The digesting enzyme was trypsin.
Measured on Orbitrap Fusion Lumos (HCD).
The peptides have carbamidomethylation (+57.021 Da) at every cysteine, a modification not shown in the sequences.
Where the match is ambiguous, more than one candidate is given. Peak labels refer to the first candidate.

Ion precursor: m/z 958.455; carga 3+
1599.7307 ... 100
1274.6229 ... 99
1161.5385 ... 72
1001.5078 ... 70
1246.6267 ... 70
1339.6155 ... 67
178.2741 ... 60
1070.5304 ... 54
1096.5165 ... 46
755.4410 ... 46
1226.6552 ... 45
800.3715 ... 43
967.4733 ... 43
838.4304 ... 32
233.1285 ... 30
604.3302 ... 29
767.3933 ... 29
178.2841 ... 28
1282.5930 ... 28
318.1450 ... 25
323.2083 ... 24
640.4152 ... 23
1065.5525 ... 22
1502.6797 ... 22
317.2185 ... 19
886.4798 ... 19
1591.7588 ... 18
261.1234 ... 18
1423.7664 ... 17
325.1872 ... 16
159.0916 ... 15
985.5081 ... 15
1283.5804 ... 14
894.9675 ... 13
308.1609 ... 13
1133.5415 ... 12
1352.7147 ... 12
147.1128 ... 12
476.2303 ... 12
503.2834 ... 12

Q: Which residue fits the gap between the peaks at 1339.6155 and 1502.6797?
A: gap=163.0642; residue=tyrosine (Y); residue mass=163.0633

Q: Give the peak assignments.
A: {"147.1128": "y1", "317.2185": "y3", "503.2834": "y5", "604.3302": "y6", "767.3933": "y7", "838.4304": "y8", "967.4733": "y9", "1096.5165": "y10", "1282.5930": "y11", "1339.6155": "y12", "1502.6797": "y13", "1599.7307": "y14", "800.3715": "y14^2", "640.4152": "b6", "755.4410": "b7", "886.4798": "b8", "1001.5078": "b9", "1161.5385": "b10", "1274.6229": "b11", "1591.7588": "b14", "1133.5415": "a10", "1246.6267": "a11", "233.1285": "int PY-28", "261.1234": "int PY", "318.1450": "int PYG", "159.0916": "immonium W"}

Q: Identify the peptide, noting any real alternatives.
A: SVRALLDMDCLPYGWEEAYTADGIK
Conf.: 0.85
Not ruled out: SVRAILDMDCLPYGWEEAYTADGIK, probability 0.15
Leucine and isoleucine cannot be told apart here.

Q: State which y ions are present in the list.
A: y1, y3, y5, y6, y7, y8, y9, y10, y11, y12, y13 and y14.

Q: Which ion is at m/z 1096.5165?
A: The ion y10 accounts for m/z 1096.5165: the last 10 residues (EEAYTADGIK), charge 1+.

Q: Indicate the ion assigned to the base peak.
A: m/z 1599.7307: y14, the last 14 residues (PYGWEEAYTADGIK), charge 1+.

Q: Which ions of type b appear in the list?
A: b6, b7, b8, b9, b10, b11 and b14.